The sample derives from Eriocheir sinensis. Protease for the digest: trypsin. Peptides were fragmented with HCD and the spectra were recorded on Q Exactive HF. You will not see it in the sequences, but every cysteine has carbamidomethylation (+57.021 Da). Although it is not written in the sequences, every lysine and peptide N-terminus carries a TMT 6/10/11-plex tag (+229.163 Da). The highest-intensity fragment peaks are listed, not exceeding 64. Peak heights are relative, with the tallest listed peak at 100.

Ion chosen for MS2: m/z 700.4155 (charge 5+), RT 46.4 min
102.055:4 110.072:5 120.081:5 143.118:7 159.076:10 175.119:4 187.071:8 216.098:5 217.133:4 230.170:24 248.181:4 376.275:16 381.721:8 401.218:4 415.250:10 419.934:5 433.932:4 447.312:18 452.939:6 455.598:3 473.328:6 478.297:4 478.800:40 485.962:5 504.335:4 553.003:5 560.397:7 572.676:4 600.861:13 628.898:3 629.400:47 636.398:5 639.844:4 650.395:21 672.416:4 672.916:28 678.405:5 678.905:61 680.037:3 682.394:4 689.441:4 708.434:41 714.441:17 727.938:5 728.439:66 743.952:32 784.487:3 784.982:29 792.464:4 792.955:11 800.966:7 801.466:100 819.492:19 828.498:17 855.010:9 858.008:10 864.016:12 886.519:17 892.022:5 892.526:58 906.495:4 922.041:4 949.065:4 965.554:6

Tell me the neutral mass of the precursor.
3497.041 Da, from (m/z − 1.00728) × 5.

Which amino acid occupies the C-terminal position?
K, that is, lysine.

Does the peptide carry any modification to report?
Yes. To report: deamidation on N16.

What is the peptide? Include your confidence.
GQPSKPFVGVLSAGIN(deam)AASPNKELAK 98%

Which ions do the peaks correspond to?
  801.47 y11^2
  728.44 b10^2
  678.91 b9^2
  892.53 b14^2
  629.40 y7^2
  708.43 y9^2
  478.80 b5^2
  743.95 y10^2
  784.98 b11^2
  672.92 y8^2
  230.17 whole tag
  650.40 b8^2
  819.49 b12-H2O^2
  447.31 y2
  828.50 b12^2
  886.52 y13^2
  376.28 y1
  600.86 b7^2
  864.02 b13^2
  792.96 y11-NH3^2
  159.08 internal SA
  858.01 y12^2
  415.25 b2
  855.01 b13-H2O^2
  187.07 internal N(deam)A
  560.40 y3
  965.55 y15^2
  120.08 imm(F)
  216.10 internal SAG
  419.93 y7^3
  949.07 b15^2
  792.46 y11-H2O^2
  102.06 imm(E)
  922.04 y14^2
  689.44 y4
  401.22 internal PFVG
  672.42 y4-NH3

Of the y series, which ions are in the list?
y1, y2, y3, y4, y7, y8, y9, y10, y11, y12, y13, y14 and y15.